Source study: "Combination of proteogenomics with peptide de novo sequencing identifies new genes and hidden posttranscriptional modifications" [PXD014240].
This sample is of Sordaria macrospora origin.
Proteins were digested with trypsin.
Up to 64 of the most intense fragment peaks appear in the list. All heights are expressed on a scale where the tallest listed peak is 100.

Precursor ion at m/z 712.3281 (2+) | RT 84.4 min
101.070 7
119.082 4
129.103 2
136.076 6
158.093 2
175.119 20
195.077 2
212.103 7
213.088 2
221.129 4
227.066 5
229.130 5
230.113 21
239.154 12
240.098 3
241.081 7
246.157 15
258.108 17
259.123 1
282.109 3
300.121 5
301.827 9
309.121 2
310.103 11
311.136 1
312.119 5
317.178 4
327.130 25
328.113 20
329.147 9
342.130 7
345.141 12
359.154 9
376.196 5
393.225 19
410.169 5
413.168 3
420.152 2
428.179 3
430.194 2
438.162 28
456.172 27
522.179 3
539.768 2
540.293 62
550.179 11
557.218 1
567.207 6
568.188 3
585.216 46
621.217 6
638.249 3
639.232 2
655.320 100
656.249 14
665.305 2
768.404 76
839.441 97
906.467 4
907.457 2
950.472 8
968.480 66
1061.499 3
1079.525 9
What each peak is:
imm(Q): 101.070
y1-NH3: 158.093
y1: 175.119
int TQ-H2O: 212.103
b2: 227.066
y2-NH3: 229.130
int TQ: 230.113
int QE-H2O: 240.098
y2: 246.157
int QE: 258.108
a3: 300.121
b3-H2O: 310.103
int QEA-H2O: 311.136
int DTQ-H2O: 327.130
b3: 328.113
int QEA: 329.147
int DTQ: 345.141
int TQE: 359.154
y3-NH3: 376.196
y3: 393.225
int DFF: 410.169
a4: 428.179
int TQEA: 430.194
b4-H2O: 438.162
b4: 456.172
y9-H2O++: 539.768
y4: 540.293
a5: 557.218
b5-H2O: 567.207
b5-NH3: 568.188
b5: 585.216
b6-NH3: 639.232
y5: 655.320
b6: 656.249
y6: 768.404
y7: 839.441
y8-H2O: 950.472
y8: 968.480
y9-NH3: 1079.525
Suggested sequence: (-17.03)-QDTQEAIDFFAR [confident, 99%]
Calculated monoisotopic mass: 1422.6416 Da
Precursor error: +0.1 ppm
Matched intensity: 88%
Bond coverage: 10 of 11
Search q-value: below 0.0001